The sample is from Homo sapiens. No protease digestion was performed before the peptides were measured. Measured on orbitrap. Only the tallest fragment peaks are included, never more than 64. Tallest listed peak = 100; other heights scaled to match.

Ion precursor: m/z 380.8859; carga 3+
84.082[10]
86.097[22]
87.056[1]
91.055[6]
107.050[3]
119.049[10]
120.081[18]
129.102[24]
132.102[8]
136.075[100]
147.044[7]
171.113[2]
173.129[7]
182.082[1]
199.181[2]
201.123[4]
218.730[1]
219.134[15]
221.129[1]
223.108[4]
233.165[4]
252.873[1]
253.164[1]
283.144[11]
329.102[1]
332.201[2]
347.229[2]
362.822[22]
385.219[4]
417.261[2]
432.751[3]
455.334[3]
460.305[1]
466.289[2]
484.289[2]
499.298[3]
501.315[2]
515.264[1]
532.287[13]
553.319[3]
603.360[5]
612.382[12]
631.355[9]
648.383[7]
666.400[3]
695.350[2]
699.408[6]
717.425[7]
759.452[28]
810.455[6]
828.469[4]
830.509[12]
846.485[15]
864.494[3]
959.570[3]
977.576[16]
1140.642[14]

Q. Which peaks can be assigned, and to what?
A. 132.10 -> y1 | 219.13 -> y2 | 347.23 -> y3 | 717.43 -> y6 | 830.51 -> y7 | 977.58 -> y8 | 695.35 -> b5 | 201.12 -> y2-H2O | 699.41 -> y6-H2O | 959.57 -> y8-H2O | 283.14 -> a2 | 1140.64 -> p | 385.22 -> int IRD | 417.26 -> int FIR | 484.29 -> int IRDV | 499.30 -> int RDVK | 532.29 -> int FIRD | 84.08 -> imm K-NH3 | 86.10 -> imm L/I | 120.08 -> imm F | 136.08 -> imm Y

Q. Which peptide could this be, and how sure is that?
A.
1) YFIRDVKSL (confidence 99%)

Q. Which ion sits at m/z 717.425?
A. That peak, m/z 717.425, is y6: the last 6 residues (RDVKSL), charge 1+.